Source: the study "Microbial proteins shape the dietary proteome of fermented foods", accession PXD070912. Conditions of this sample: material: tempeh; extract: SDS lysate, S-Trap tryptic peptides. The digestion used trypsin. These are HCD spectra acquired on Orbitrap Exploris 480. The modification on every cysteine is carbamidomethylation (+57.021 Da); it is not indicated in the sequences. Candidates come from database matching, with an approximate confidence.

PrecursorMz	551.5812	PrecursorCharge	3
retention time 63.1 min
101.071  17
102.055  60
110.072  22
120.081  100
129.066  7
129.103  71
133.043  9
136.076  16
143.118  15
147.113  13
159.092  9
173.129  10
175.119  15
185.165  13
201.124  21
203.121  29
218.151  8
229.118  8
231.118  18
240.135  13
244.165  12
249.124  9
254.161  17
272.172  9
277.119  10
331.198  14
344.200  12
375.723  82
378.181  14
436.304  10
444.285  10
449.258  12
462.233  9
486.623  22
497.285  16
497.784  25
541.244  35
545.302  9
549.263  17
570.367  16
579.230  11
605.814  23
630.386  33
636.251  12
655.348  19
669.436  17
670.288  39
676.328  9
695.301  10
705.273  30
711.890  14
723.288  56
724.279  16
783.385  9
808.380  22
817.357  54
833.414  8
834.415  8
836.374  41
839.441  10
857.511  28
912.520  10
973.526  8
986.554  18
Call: RCFDGSLFEYCAK (0.99)
Formula: C72H105N19O22S2 | Mass error: +5.7 ppm | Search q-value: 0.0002
Peaks accounted for:
ion	m/z
imm F	120.08
y1-H2O	129.10
imm E	102.06
b6	723.29
y6	817.36
b7	836.37
y5	670.29
y4	541.24
b6-H2O	705.27
a7	808.38
y2-NH3	201.12
imm Y	136.08
y3	378.18
y1	147.11
b5	636.25
b4	579.23
imm C(cam)	133.04
y2	218.15